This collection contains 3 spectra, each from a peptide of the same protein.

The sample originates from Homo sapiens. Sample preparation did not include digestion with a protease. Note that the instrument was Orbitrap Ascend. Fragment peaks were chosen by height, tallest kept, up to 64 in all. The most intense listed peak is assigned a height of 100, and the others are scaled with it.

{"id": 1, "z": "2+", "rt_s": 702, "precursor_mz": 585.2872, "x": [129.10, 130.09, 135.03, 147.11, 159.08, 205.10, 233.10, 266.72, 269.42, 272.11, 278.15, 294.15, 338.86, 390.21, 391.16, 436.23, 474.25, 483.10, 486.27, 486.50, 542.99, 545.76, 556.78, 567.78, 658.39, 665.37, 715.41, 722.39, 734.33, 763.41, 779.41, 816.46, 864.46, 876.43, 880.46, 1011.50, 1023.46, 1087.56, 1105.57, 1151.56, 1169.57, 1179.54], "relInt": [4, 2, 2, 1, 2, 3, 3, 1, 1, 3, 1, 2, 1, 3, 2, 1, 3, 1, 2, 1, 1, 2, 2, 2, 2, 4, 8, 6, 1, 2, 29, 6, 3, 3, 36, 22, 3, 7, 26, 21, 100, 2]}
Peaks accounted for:
129.10	y_1-H2O
130.09	y_1-NH3
147.11	y_1
159.08	b_2
272.11	b_3-H2O
294.15	y_2
390.21	y_8(2+)
391.16	b_4
556.78	y_11(2+)
658.39	y_7-CH4SO
665.37	y_6
715.41	y_8-CH4SO
722.39	y_7
779.41	y_8
816.46	y_9-CH4SO
876.43	b_10
880.46	y_9
1011.50	y_10
1023.46	b_11
1169.57	precursor
Matches:
  GTMTGGGSKVM[+15.9949]K, 99%

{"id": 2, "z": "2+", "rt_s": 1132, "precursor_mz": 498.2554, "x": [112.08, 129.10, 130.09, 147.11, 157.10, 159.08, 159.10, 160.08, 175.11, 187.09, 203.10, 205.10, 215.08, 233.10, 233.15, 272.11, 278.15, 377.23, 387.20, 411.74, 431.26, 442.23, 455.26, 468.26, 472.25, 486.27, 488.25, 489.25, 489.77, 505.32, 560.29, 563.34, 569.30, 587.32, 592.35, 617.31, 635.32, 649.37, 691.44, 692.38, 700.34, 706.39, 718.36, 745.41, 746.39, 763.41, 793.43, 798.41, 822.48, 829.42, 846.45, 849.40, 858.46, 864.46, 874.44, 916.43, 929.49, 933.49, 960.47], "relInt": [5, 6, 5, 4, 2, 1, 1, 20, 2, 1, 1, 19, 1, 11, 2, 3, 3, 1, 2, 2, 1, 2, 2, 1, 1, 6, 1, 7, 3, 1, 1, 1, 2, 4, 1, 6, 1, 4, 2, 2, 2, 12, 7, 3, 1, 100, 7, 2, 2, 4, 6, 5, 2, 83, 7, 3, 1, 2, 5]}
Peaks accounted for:
129.10	y_1-H2O
130.09	y_1-NH3
147.11	y_1
159.08	internal-TG
205.10	a_2
215.08	b_2-H2O
233.10	b_2
272.11	b_3-H2O
278.15	y_2
489.25	precursor-H2O(2+)
505.32	y_4
592.35	y_5
649.37	y_6
700.34	b_8-H2O
706.39	y_7
718.36	b_8
745.41	y_8-H2O
746.39	y_8-NH3
763.41	y_8
846.45	y_9-H2O
849.40	b_9
864.46	y_9
Matches:
  MTGGGSKVMK, 99%

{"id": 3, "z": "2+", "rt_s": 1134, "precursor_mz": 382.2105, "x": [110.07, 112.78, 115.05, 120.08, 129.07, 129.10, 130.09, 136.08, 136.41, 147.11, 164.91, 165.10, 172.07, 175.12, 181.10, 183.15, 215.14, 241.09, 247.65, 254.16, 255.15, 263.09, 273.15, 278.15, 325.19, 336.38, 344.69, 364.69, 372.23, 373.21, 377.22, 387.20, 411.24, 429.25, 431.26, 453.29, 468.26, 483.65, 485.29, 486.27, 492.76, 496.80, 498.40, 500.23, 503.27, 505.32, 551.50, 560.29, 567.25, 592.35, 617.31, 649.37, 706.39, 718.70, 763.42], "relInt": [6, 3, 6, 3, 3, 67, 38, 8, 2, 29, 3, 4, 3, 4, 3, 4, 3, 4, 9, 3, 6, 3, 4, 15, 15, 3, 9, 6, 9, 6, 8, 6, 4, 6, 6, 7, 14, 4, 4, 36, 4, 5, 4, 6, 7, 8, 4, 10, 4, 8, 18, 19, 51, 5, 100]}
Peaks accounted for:
115.05	b_2
129.10	y_1-H2O
130.09	y_1-NH3
147.11	y_1
172.07	b_3
241.09	b_4-H2O
255.15	internal-GSK-H2O
273.15	internal-GSK
278.15	y_2
325.19	y_6(2+)
344.69	y_7-H2O(2+)
372.23	internal-GSKV
373.21	precursor-H2O(2+)
377.22	y_3
387.20	b_5
468.26	b_6-H2O
486.27	b_6
505.32	y_4
592.35	y_5
617.31	b_7
649.37	y_6
706.39	y_7
763.42	precursor
Matches:
  GGGSKVMK, 99%

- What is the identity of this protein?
  Structural maintenance of chromosomes protein 4 (SMC4, Q9NTJ3).

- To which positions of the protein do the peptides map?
  GTMTGGGSKVMK (749-760), MTGGGSKVMK (751-760), GGGSKVMK (753-760).

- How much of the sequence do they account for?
  12 of 1288 residues, which is 1%.